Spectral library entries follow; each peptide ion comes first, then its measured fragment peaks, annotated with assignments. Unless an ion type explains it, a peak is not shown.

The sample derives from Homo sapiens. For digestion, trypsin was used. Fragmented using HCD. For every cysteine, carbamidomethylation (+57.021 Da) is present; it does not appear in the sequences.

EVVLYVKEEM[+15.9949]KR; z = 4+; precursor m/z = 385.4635
136.076:47% immonium Y
171.149:5% internal VV-CO
175.119:19% y(1)
185.165:45% internal VL-CO
193.630:2% y(3)-CH4SO^2
199.145:2% internal VV
201.124:14% a(2)
211.108:8% b(2)-H2O
213.160:13% internal VL
225.629:4% y(3)^2
228.171:5% internal VK
229.119:2% b(2)
235.145:29% internal YV-CO
249.161:27% internal LY-CO
263.140:5% internal YV
277.155:12% internal LY
303.214:4% y(2)
310.177:4% b(3)-H2O
366.859:12% y(8)^3
404.554:15% y(9)^3
404.889:15% y(9)^3 iso1
409.713:2% y(6)-H2O^2
410.206:9% y(6)-NH3^2
418.719:46% y(6)^2
436.255:16% y(7)-CH4SO^2
437.577:3% y(10)^3
450.251:3% y(3)
459.246:2% y(7)-H2O^2
468.253:64% y(7)^2
515.296:5% y(4)-CH4SO
517.786:33% y(8)-CH4SO^2
520.276:4% internal YVKE
540.779:4% y(8)-H2O^2
549.786:100% y(8)^2
574.329:11% y(9)-CH4SO^2
579.292:10% y(4)
606.328:34% y(9)^2
644.338:19% y(5)-CH4SO
674.349:7% b(11)-NH3^2
690.326:3% y(5)-H2O
708.336:33% y(5)
772.432:16% y(6)-CH4SO
836.430:23% y(6)
871.504:2% y(7)-CH4SO
935.500:5% y(7)
How sure: confident, 99%